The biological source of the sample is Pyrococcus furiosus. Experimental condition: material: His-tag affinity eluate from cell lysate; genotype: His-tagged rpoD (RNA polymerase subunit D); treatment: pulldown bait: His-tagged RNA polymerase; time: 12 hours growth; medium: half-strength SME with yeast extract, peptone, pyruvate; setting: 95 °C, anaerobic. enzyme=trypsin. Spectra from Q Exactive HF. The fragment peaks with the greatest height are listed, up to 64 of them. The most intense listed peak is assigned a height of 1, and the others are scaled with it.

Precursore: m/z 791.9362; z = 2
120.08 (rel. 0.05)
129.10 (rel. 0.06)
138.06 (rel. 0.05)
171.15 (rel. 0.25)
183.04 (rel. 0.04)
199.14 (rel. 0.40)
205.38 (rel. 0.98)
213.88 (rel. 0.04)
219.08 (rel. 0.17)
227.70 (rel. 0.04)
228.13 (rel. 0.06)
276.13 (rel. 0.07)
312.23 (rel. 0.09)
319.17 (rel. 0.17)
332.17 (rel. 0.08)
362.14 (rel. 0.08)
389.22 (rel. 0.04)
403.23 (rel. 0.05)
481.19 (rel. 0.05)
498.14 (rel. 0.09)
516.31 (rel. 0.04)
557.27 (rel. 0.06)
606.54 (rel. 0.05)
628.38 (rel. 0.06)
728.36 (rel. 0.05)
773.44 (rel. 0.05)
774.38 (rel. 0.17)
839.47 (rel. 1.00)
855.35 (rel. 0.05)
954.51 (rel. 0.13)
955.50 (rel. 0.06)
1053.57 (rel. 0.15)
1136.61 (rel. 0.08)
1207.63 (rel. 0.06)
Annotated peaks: [(839.47, "y8"), (199.14, "b2"), (171.15, "a2"), (219.08, "internal-AM(+15.99)"), (319.17, "y3"), (1053.57, "y10"), (954.51, "y9"), (312.23, "b3"), (332.17, "internal-IAM(+15.99)"), (362.14, "internal-M(+15.99)VD"), (1136.61, "y11-64"), (955.50, "b9"), (628.38, "y6")]
Proposed peptide: VVIAM(+15.99)VDPNPLVSGR
P(correct): 99%
Runners-up: none close
Mods: oxidation on M5 | Molecular formula: C69H119N19O21S | Calculated monoisotopic mass: 1581.8549 Da | Cleavages seen: 7 of 14 | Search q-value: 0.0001 | Protein: Riboflavin-specific deaminase (PF0062, Q8U4L9) | Location: 99-113 | Neutral mass: 1581.858 Da | Stretches of unproven order: A4-M5, P8-N9, P10-V12, S13-R15